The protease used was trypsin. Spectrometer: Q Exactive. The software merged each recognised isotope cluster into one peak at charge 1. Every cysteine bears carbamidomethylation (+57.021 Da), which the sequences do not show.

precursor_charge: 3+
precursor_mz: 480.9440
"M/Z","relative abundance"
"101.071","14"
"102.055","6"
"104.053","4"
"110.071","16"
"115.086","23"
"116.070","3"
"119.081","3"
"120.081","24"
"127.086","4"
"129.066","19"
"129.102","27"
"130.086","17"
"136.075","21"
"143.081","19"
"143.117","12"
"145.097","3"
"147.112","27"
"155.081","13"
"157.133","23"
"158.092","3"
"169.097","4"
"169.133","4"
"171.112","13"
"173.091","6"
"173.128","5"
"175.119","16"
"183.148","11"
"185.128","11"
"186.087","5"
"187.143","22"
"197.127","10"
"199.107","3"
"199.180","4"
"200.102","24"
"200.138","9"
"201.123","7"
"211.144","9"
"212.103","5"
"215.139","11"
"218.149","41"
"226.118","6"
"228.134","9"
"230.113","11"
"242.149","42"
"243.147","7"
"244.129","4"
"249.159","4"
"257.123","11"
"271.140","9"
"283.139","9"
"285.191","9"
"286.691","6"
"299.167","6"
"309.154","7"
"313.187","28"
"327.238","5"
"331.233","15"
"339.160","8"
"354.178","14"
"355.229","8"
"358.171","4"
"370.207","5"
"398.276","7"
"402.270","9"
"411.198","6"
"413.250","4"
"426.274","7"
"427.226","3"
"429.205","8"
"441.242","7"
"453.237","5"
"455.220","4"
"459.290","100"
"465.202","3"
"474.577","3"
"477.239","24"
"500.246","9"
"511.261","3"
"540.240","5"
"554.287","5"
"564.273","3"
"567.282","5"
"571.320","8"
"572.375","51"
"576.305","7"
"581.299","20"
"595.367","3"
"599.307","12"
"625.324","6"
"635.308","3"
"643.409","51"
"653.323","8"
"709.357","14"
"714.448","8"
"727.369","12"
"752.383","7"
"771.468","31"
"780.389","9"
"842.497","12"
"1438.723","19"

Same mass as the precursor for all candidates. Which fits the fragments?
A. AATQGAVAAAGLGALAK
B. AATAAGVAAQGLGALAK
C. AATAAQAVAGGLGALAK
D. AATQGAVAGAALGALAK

D, which is AATQGAVAGAALGALAK.

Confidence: 0.99
Annotated peaks: 101.07 = imm Q; 115.09 = a2; 129.07 = internal GA; 129.10 = y1-H2O; 130.09 = y1-NH3; 143.08 = b2; 143.12 = internal AV-CO; 145.10 = internal AT-CO; 147.11 = y1; 155.08 = internal AT-H2O; 157.13 = internal AL-CO; 158.09 = internal QG-CO; 171.11 = internal AV; 173.09 = internal AT; 185.13 = internal AL; 186.09 = internal QG; 200.10 = internal AGA; 200.14 = y2-H2O; 201.12 = y2-NH3; 212.10 = internal TQ-H2O; 218.15 = y2; 226.12 = b3-H2O; 228.13 = internal GAV; 230.11 = internal TQ; 242.15 = internal AVA; 244.13 = b3; 257.12 = internal QGA; 271.14 = internal AGAA; 286.69 = y6++; 299.17 = internal GAVA; 313.19 = internal GAAL; 331.23 = y3; 354.18 = b4-H2O; 355.23 = internal LGAL; 358.17 = internal ATQG; 402.27 = y4; 411.20 = b5-H2O; 429.21 = b5; 459.29 = y5; 500.25 = b6; 571.32 = a7; 572.38 = y6; 581.30 = b7-H2O; 599.31 = b7; 643.41 = y7; 653.32 = b8-NH3; 709.36 = b9-H2O; 714.45 = y8; 727.37 = b9; 771.47 = y9; 780.39 = b10-H2O; 842.50 = y10